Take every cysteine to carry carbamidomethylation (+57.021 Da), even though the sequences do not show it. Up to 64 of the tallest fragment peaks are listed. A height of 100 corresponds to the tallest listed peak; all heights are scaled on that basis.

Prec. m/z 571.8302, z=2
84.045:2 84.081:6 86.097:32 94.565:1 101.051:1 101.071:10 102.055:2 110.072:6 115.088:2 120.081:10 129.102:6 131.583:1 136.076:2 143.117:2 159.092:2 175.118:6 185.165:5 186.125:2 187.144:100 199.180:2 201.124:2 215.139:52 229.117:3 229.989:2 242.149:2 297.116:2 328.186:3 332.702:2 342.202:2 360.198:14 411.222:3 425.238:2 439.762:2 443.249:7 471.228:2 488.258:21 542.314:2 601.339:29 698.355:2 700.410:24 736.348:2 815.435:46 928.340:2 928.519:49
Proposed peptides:
#1 TLLDVIQGQR: 0.99
Mods: none; Bonds covered: 7 of 9; From protein: phenylalanine--tRNA ligase (TGGT1_234505, A0A125YPN5); Protein's organism: Toxoplasma gondii
Peaks accounted for:
a2 187.14
b2 215.14
y8 928.52
y7 815.44
L/I immonium 86.10
y5 601.34
y6 700.41
y4 488.26
y3 360.20
Q immonium 101.07
b4 443.25
y1 175.12
LD internal 229.12
LDV internal 328.19
y4-NH3 471.23
LD-CO internal 201.12
Q-NH3 immonium 84.05
b4-H2O 425.24
IQ internal 242.15
LLD internal 342.20
b5 542.31

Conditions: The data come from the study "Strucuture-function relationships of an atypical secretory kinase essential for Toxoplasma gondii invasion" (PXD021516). Species: Toxoplasma gondii GT1. Toxoplasma gondii tachyzoites with the rhoptry kinase RON13 knocked down were compared with parental parasites. RON4 was immunoprecipitated and analysed by mass spectrometry to study the RON complex. The study aims to show how RON13 affects phosphorylation and invasion. Digested with trypsin. The instrument in this experiment was Q Exactive Plus.